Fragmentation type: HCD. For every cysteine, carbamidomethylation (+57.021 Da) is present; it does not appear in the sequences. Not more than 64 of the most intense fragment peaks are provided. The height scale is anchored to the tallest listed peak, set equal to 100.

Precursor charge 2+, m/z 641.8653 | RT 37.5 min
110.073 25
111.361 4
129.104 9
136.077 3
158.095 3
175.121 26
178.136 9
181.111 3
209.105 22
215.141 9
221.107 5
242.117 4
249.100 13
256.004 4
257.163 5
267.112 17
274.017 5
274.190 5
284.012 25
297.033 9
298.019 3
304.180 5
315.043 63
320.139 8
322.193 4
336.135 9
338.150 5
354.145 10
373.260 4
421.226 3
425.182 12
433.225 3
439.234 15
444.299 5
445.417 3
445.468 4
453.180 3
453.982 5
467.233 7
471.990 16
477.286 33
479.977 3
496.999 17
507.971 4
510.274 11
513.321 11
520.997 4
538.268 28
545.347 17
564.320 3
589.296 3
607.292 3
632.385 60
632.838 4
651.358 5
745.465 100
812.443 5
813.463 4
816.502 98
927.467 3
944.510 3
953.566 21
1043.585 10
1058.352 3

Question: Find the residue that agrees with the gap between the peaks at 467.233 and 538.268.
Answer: Peak-to-peak difference 71.035; matches alanine (A), residue mass 71.037.

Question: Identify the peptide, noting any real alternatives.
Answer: {"LSEHALSTAVVR": 0.99}

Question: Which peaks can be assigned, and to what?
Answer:
ion	m/z
Imm-H	110.07
y(1)-NH3+	158.10
y(1)+	175.12
internal-HA-CO	181.11
internal-HA	209.11
internal-EH-H2O	249.10
y(2)-NH3+	257.16
internal-EH	267.11
y(2)+	274.19
internal-EHA-H2O	320.14
internal-HAL	322.19
internal-SEH-H2O	336.14
internal-EHA	338.15
internal-SEH	354.15
y(3)+	373.26
internal-SEHA	425.18
a(4)+	439.23
y(4)+	444.30
b(4)+	467.23
y(9)++	477.29
a(5)+	510.27
b(5)+	538.27
y(5)+	545.35
y(6)+	632.39
b(6)+	651.36
y(7)+	745.47
y(8)+	816.50
y(9)+	953.57